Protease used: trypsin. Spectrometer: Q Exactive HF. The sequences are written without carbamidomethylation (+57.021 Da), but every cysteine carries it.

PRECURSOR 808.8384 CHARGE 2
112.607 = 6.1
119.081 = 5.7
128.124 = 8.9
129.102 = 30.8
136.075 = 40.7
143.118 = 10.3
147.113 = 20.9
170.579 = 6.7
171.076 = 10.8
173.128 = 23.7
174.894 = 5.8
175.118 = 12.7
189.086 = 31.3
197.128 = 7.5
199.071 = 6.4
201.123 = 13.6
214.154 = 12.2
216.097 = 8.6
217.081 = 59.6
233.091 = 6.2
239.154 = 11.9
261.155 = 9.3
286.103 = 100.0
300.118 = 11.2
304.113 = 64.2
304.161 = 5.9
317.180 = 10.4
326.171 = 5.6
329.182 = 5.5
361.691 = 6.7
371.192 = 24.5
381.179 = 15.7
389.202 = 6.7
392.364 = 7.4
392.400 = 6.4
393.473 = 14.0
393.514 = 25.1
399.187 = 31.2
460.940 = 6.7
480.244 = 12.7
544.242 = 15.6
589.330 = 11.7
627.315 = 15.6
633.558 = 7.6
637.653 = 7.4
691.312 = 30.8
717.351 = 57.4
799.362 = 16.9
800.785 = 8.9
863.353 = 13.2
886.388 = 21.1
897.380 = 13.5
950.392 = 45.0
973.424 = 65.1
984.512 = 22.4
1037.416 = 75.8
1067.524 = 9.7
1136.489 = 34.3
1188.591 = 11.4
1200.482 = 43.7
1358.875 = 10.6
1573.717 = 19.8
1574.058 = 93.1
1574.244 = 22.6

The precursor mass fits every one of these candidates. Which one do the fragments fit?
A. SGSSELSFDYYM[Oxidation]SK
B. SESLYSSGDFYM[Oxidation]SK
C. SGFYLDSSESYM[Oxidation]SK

Best fit: B
Looking at matched b and y ions, we get 3 for A, 10 for B and 3 for C.

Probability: 0.99
Peak assignments:
| m/z | ion |
|---|---|
| 129.102 | y1-H2O |
| 136.075 | Y immonium |
| 147.113 | y1 |
| 173.128 | internal-SL-CO |
| 189.086 | a2 |
| 199.071 | b2-H2O |
| 201.123 | internal-SL |
| 217.081 | b2 |
| 286.103 | b3-H2O |
| 304.113 | b3 |
| 317.180 | y3-CH4SO |
| 381.179 | y3 |
| 399.187 | b4-H2O |
| 480.244 | y4-CH4SO |
| 544.242 | y4 |
| 627.315 | y5-CH4SO |
| 691.312 | y5 |
| 799.362 | y7-CH4SO |
| 863.353 | y7 |
| 886.388 | y8-CH4SO |
| 950.392 | y8 |
| 973.424 | y9-CH4SO |
| 1037.416 | y9 |
| 1136.489 | y10-CH4SO |
| 1200.482 | y10 |